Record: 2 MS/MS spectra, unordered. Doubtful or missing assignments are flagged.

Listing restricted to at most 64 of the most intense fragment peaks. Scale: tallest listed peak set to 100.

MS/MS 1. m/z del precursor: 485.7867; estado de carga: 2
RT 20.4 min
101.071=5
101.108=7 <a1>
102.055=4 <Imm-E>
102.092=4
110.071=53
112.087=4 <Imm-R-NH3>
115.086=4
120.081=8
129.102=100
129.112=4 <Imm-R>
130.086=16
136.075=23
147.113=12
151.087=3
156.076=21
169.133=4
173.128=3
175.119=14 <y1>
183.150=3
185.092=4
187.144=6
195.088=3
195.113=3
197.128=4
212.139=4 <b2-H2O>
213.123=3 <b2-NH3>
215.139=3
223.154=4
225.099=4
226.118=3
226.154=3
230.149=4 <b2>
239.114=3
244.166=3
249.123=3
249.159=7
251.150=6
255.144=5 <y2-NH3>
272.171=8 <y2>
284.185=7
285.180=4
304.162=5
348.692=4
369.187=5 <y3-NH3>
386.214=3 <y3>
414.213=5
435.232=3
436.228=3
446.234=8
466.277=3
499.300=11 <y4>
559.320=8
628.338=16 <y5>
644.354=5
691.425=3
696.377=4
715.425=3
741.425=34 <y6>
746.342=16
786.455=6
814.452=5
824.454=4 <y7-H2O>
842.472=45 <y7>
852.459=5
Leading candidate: KTLEINPR
How sure: 99%
Mods: none; Elemental formula: C42H75N13O13; Monoisotopic mass: 969.5607 Da; Error: -1.9 ppm; Explained intensity: 29%; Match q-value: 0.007; Residues whose order the peaks leave open: none

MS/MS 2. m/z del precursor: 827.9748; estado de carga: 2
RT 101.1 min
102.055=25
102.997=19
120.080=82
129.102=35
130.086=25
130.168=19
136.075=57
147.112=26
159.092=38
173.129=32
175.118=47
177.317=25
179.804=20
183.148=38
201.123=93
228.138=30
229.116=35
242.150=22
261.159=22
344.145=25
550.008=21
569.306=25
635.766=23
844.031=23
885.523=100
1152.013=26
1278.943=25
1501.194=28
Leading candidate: unassigned

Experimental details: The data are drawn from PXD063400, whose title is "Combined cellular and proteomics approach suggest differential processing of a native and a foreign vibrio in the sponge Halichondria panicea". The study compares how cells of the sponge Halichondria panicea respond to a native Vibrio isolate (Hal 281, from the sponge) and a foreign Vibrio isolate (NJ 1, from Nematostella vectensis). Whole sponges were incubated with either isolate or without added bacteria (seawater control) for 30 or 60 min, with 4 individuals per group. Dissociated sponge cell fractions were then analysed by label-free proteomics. Sample details: organism: Halichondria panicea; material: dissociated sponge cells. Digestion: trypsin. Fragment spectra were generated by HCD and measured on Q Exactive Plus.